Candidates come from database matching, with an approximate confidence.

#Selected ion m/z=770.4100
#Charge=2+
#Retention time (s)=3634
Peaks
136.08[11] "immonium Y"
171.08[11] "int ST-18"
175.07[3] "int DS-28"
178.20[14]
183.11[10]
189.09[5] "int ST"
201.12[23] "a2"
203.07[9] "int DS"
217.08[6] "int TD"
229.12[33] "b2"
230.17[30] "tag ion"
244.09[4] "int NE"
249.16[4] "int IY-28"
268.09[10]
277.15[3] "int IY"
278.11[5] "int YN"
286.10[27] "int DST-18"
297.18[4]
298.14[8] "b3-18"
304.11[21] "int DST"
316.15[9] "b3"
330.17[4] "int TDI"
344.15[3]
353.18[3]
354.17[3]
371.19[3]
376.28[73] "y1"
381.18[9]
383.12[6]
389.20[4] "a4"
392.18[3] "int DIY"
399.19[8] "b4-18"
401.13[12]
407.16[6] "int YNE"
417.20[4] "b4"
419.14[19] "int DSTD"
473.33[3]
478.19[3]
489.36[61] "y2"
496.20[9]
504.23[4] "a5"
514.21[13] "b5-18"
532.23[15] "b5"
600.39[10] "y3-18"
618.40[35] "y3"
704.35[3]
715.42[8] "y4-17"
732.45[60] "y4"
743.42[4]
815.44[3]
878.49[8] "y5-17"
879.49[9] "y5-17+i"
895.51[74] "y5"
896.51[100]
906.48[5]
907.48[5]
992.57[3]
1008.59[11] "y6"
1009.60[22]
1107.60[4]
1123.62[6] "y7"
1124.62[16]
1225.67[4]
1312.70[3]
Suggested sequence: LDSTDIYNELK(+229.16)
Chance of being right: 99%
Runners-up: n/a
Modified residues: a TMT 6/10/11-plex tag on K11 | Calculated mass: 1538.8031 Da | Bonds covered: 9 of 10 | Protein: Tripeptidyl-peptidase 2 (Tpp2, Q64514) | Location: 1049-1059 | Species: Mus musculus | Neutral mass: 1538.805 Da | Order not shown by the fragments: L1-D2

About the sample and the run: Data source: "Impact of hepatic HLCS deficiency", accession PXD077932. The sample originates from Mus musculus. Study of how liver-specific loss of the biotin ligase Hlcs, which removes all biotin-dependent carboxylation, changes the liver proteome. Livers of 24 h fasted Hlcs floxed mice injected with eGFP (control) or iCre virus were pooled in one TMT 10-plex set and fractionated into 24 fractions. Sample details: run type: fraction series; material: liver; genotype: Hlcs floxed; time: 24 h fasted; tmt mix: eGFP-injected control and iCre-injected Hlcs liver knockout; fraction: 23. Protease for the digest: trypsin. MS/MS on Orbitrap Fusion Lumos, fragmentation by HCD.